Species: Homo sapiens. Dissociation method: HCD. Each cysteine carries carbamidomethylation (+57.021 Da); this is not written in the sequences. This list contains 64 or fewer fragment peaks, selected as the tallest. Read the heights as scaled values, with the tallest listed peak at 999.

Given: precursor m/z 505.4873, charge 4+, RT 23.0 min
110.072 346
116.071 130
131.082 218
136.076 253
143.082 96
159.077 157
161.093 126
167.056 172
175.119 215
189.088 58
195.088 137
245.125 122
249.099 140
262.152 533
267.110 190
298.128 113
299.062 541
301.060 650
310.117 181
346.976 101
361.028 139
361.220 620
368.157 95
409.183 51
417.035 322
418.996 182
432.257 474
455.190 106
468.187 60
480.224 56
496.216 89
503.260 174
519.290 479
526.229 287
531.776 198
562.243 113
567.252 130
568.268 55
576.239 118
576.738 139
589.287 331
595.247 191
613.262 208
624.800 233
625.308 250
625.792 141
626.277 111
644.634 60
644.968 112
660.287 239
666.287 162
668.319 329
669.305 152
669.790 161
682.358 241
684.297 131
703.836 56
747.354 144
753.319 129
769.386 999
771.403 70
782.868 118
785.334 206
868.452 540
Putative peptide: STEHASASAN(deam)GHVSYSAVSR - 99%
Mods: deamidation on N10 | Molecular formula: C82H127N27O33 | Calculated mass: 2017.9090 Da | Precursor mass error: +5.5 ppm | Backbone bonds with an ion: 18 of 19 | Taxon: Homo sapiens | Measured neutral mass: 2017.920 Da | Order not shown by the fragments: E3-H4
Fragment ions: 769.39: y7; 361.22: y3; 868.45: y8; 262.15: y2; 519.29: y5; 432.26: y4; 110.07: immonium H; 589.29: y11^2; 668.32: y13^2; 526.23: b5; 136.08: immonium Y; 625.31: y12^2 13C; 682.36: y6; 660.29: b14-H2O^2; 624.80: y12^2; 131.08: internal-AS-CO; 175.12: y1; 613.26: b6; 785.33: b16-H2O^2; 531.78: y10^2; 595.25: b6-H2O; 267.11: internal-EH; 310.12: internal-N(deam)GH; 503.26: y9^2; 666.29: b7-H2O; 159.08: internal-AS; 747.35: y15^2; 249.10: internal-EH-H2O; 576.74: b12^2 13C; 195.09: internal-GH; 684.30: b7; 753.32: b8-H2O; 161.09: a2; 245.13: y2-NH3; 576.24: b12^2; 782.87: y16^2; 298.13: b6-H2O^2; 644.97: y19^3 13C; 455.19: b4; 368.16: internal-TEH; 644.63: y19^3; 189.09: b2; 703.84: y14^2; 409.18: internal-N(deam)GHV